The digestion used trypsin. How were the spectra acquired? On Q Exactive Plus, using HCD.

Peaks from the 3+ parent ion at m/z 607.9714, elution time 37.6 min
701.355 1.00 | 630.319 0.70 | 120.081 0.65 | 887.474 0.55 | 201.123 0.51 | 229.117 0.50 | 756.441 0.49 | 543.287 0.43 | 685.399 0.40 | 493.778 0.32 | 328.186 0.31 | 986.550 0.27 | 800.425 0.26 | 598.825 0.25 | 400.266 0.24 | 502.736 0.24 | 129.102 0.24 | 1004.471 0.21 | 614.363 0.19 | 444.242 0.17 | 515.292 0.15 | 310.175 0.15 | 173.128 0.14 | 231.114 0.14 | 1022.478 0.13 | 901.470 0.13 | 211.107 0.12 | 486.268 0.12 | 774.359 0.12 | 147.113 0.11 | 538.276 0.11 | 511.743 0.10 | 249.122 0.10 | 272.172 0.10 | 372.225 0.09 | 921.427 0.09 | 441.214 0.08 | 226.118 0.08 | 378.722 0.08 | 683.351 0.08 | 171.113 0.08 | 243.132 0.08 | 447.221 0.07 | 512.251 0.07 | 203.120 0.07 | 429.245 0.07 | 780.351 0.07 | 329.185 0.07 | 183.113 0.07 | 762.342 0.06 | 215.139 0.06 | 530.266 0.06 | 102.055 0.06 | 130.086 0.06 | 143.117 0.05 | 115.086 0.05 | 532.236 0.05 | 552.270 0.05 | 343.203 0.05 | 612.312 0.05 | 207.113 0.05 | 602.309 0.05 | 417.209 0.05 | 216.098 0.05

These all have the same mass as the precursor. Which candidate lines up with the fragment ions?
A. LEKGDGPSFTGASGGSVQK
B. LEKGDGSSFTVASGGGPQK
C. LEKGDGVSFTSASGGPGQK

Candidate B. Matched b and y ions stand at 4 for A, 13 for B and 8 for C.

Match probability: 99%
Explained peaks: 147.113 y1, 372.225 y3, 429.245 y4, 486.268 y5, 630.319 y7, 701.355 y8, 800.425 y9, 901.470 y10, 243.132 b2, 774.359 b8, 921.427 b9, 1022.478 b10, 511.743 b10++, 129.102 y1-H2O, 130.086 y1-NH3, 612.312 y7-H2O, 683.351 y8-H2O, 1004.471 b10-H2O, 502.736 b10-H2O++, 552.270 b11-H2O++, 215.139 a2, 143.117 internal-VA-CO, 171.113 internal-VA, 173.128 internal-TV-CO, 183.113 internal-TV-H2O, 201.123 internal-TV, 216.098 internal-ASG, 226.118 internal-PQ, 231.114 internal-FT-H2O, 249.122 internal-FT, 102.055 imm. E, 120.081 imm. F